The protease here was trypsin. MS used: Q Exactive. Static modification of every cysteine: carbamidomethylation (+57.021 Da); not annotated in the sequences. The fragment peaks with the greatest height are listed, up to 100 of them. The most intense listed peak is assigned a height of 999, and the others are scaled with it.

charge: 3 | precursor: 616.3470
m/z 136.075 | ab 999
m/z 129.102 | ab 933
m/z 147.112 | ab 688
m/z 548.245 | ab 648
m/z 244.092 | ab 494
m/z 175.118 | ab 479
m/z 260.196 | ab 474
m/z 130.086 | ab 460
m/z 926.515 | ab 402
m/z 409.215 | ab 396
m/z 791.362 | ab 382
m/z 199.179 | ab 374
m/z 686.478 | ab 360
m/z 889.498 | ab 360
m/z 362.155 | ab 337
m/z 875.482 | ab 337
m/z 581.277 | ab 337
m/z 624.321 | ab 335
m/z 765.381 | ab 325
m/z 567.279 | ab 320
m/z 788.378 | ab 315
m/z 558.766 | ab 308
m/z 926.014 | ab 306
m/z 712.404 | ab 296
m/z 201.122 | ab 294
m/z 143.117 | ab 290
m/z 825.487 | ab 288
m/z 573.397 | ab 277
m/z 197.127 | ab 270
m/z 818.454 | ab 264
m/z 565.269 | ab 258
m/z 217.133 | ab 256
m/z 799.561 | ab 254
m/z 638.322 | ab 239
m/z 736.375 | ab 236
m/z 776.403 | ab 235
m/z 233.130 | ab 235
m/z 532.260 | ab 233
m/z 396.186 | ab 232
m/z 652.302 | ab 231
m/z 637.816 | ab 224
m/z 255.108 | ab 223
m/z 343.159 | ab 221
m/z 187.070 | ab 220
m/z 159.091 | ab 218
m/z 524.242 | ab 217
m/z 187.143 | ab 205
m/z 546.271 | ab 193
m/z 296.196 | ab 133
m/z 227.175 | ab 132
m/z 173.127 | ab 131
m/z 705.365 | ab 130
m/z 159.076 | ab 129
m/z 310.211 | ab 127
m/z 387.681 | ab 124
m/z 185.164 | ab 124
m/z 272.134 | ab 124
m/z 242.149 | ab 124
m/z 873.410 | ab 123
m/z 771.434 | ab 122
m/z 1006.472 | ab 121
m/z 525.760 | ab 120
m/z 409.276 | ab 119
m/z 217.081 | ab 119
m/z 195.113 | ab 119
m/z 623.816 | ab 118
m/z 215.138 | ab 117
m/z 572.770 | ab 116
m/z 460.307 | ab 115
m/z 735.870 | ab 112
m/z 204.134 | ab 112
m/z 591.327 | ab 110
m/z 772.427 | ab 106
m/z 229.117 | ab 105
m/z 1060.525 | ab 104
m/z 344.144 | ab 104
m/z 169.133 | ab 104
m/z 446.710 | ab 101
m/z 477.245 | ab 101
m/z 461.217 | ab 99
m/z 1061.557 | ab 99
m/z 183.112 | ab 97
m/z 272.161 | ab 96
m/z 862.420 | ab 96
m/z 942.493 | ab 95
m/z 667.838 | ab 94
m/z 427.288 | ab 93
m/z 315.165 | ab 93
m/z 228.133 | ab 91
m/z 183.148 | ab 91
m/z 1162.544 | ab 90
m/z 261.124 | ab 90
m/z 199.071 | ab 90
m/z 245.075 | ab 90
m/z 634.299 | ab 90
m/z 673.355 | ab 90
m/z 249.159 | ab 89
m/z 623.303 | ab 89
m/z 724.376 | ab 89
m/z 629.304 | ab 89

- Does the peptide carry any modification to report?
  No modifications to list.

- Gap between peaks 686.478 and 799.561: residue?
  A gap of 113.083 fits leucine or isoleucine (L/I), residue mass 113.084.

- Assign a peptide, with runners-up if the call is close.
  DRFEKDEQLLITVIK (confidence 99%)

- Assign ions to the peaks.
  y1-H2O 129.10, y1-NH3 130.09, y1 147.11, b2-NH3 255.11, y2 260.20, b2 272.13, b6^2 396.19, internal-LITV 427.29, y4 460.31, b4 548.25, b9-NH3^2 572.77, y5 573.40, b9^2 581.28, b10-NH3^2 629.30, b10^2 637.82, b10^2 isotope 638.32, y6 686.48, b12-NH3^2 736.38, b6 791.36, y7 799.56

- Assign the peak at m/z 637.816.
  Ion b10^2 is the peak at m/z 637.816: the first 10 residues (DRFEKDEQLL), charge 2+.